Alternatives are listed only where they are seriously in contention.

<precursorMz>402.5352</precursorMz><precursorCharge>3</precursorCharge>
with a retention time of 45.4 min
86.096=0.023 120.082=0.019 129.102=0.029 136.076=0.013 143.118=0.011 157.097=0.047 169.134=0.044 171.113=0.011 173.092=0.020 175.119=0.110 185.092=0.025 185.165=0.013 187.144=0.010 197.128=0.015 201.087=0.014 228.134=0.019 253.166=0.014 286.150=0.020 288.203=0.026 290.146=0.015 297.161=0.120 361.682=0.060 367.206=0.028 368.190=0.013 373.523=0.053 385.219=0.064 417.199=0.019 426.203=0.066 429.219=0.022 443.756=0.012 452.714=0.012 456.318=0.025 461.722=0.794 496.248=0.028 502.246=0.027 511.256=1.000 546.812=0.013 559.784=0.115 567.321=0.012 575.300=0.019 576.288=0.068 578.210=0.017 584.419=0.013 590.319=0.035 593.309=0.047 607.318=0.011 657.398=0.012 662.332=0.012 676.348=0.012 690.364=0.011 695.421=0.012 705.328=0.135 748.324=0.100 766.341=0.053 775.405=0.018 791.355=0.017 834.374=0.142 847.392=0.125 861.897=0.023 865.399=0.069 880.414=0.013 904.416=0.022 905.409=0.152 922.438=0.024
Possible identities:
  SPVAEEFRDR (99%)
Elemental formula: C51H80N16O18 | Calculated monoisotopic mass: 1204.5836 Da | Precursor error: +0.1 ppm | Bonds covered: 8 of 9 | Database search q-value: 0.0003 | Protein: Apolipoprotein A-I (Apoa1, Q00623) | Taxon: Mus musculus | Measured neutral mass: 1204.584 Da | Cleavage: one end was not made by the enzyme | Residues the ladder does not order: F7-R8
Peak identities:
86.096=0.023 [none] 120.082=0.019 [imm. F] 129.102=0.029 [none] 136.076=0.013 [none] 143.118=0.011 [VA-CO internal] 157.097=0.047 [a2] 169.134=0.044 [PV-CO internal] 171.113=0.011 [VA internal] 173.092=0.020 [AE-CO internal] 175.119=0.110 [y1] 185.092=0.025 [b2] 185.165=0.013 [none] 187.144=0.010 [none] 197.128=0.015 [PV internal] 201.087=0.014 [AE internal] 228.134=0.019 [none] 253.166=0.014 [none] 286.150=0.020 [none] 288.203=0.026 [none] 290.146=0.015 [y2] 297.161=0.120 [y4++] 361.682=0.060 [y5++] 367.206=0.028 [none] 368.190=0.013 [none] 373.523=0.053 [y9+++] 385.219=0.064 [none] 417.199=0.019 [y6-H2O++] 426.203=0.066 [y6++] 429.219=0.022 [y3-NH3] 443.756=0.012 [none] 452.714=0.012 [y7-H2O++] 456.318=0.025 [none] 461.722=0.794 [y7++] 496.248=0.028 [none] 502.246=0.027 [y8-H2O++] 511.256=1.000 [y8++] 546.812=0.013 [none] 559.784=0.115 [y9++] 567.321=0.012 [none] 575.300=0.019 [y4-H2O] 576.288=0.068 [y4-NH3] 578.210=0.017 [none] 584.419=0.013 [none] 590.319=0.035 [none] 593.309=0.047 [none] 607.318=0.011 [none] 657.398=0.012 [none] 662.332=0.012 [none] 676.348=0.012 [none] 690.364=0.011 [none] 695.421=0.012 [none] 705.328=0.135 [y5-NH3] 748.324=0.100 [none] 766.341=0.053 [none] 775.405=0.018 [none] 791.355=0.017 [none] 834.374=0.142 [y6-NH3] 847.392=0.125 [none] 861.897=0.023 [none] 865.399=0.069 [none] 880.414=0.013 [none] 904.416=0.022 [none] 905.409=0.152 [y7-NH3] 922.438=0.024 [y7]

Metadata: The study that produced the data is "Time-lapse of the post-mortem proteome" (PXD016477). Organism(s): Mus musculus. Dentaries cleaned, crushed, HCl-demineralised; pellet resuspended in ammonium bicarbonate/DTT/urea, trypsin digested; nano-LC C18 120 min gradient on Q Exactive, DDA top-10, label-free spectral counting. The proteins were cleaved with trypsin. Note that the instrument was Q Exactive.